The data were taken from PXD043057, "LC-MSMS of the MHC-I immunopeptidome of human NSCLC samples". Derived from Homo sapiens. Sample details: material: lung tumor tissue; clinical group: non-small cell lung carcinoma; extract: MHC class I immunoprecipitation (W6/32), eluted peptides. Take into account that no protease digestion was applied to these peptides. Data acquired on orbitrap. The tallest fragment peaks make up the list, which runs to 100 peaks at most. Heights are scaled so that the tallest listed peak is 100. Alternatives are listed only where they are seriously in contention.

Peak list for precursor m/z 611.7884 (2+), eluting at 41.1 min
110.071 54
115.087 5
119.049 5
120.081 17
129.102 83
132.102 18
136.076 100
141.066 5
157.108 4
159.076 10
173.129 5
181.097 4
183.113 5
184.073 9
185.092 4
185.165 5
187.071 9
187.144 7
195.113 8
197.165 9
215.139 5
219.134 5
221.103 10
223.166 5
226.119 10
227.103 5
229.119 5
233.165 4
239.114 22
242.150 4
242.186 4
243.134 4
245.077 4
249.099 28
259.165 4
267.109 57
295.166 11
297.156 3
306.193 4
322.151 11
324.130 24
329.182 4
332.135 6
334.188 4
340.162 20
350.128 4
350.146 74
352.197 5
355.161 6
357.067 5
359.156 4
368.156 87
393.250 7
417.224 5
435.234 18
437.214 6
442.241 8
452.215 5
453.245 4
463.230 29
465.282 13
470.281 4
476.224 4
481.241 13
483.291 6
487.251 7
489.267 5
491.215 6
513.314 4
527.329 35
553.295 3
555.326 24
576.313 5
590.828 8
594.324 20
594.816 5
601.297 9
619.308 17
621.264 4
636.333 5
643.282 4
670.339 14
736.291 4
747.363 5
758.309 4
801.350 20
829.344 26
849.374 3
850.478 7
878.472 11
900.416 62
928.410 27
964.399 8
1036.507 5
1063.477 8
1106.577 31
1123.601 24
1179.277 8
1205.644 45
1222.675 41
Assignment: GEEDNRGAVYL
Certainty: highly likely, 85%
Other contenders: none of these, less likely, 15%
Modifications: none | Elemental formula: C51H79N15O20 | Monoisotopic mass: 1221.5626 Da | Error: -0.3 ppm | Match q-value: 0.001 | Taxon: Homo sapiens | Order taken from the database: G1-E2, E3-G7
Fragment annotation: 132.102 (y1), 295.166 (y2), 1036.507 (y9), 187.071 (b2), 758.309 (b7), 829.344 (b8), 928.410 (b9), 159.076 (a2), 801.350 (a8), 900.416 (a9), 136.076 (imm(Y))